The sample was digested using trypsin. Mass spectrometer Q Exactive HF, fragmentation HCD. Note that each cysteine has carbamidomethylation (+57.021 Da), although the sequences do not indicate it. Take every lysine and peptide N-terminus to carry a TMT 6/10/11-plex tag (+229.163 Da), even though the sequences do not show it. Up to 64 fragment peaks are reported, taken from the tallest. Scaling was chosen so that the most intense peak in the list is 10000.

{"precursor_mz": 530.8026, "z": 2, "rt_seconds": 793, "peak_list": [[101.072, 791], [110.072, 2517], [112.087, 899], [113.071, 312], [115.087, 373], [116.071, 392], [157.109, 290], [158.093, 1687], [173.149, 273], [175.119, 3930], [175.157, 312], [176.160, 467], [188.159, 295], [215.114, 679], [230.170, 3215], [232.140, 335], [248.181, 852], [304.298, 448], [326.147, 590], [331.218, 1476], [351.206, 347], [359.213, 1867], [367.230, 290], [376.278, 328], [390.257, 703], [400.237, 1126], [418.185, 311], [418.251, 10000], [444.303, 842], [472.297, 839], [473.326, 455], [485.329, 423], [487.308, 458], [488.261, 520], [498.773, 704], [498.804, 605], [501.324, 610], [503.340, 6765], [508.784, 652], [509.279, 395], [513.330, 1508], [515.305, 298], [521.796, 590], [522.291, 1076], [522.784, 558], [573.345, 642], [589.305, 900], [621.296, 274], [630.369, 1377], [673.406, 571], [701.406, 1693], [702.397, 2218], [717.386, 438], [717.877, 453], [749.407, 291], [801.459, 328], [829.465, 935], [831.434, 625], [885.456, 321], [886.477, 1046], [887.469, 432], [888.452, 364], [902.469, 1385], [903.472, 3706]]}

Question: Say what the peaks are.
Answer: 175.12: y1, 232.14: y2, 488.26: y5, 589.31: y6, 702.40: y7, 359.21: b1, 472.30: b2, 573.35: b3, 630.37: b4, 701.41: b5, 829.47: b6, 886.48: b7, 157.11: y1-H2O, 158.09: y1-NH3, 215.11: y2-NH3, 331.22: a1, 444.30: a2, 673.41: a5, 521.80: p-H2O(2+), 522.29: p-NH3(2+), 101.07: immonium Q, 112.09: immonium R-NH3, 230.17: cleaved tag

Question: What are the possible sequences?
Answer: ELTGAQGR [almost certain, 99%]

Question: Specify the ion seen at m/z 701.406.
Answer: That peak, m/z 701.406, is b5: the first 5 residues (ELTGA), charge 1+.